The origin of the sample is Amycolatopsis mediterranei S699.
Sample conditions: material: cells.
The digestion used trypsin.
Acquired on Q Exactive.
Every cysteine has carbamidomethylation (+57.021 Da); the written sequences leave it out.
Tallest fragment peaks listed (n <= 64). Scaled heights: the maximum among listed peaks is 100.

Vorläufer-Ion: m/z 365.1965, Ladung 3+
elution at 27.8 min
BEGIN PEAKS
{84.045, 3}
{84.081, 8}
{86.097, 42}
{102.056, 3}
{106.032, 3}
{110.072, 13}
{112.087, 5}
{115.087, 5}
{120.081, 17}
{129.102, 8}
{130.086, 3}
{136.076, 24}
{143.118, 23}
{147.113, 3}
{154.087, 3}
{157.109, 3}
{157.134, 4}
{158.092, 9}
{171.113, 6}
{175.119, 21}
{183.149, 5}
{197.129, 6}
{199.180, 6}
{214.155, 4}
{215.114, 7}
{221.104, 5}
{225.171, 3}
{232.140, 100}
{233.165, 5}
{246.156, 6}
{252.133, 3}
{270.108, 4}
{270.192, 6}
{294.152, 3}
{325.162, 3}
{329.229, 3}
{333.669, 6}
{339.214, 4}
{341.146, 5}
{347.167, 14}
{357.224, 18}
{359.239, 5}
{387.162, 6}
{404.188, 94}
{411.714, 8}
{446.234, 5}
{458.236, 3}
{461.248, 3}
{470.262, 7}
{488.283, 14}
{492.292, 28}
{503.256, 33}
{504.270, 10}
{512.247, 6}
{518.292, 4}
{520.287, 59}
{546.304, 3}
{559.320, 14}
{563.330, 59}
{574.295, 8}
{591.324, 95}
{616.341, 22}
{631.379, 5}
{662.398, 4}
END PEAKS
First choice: RLSYAVGDGR - very high
PTMs: none
Calculated monoisotopic mass: 1092.5676 Da
Explained intensity: 70%
Cleavages seen: 8 of 9
Stretches of unproven order: R1-L2
Assigned peaks:
86.10	immonium L/I
112.09	immonium R-NH3
136.08	immonium Y
157.11	y1-H2O
158.09	y1-NH3
175.12	y1
215.11	y2-NH3
232.14	y2
252.13	y5++
270.19	b2
329.23	a3
339.21	b3-H2O
347.17	y3
357.22	b3
387.16	y4-NH3
404.19	y4
492.29	a4
503.26	y5
520.29	b4
563.33	a5
574.30	y6
591.32	b5
Probable co-eluting peptide: IGAEALR/2 at m/z 365.22, with b2 171.11, y3 359.24, y4 488.28, y5 559.32, y6 616.34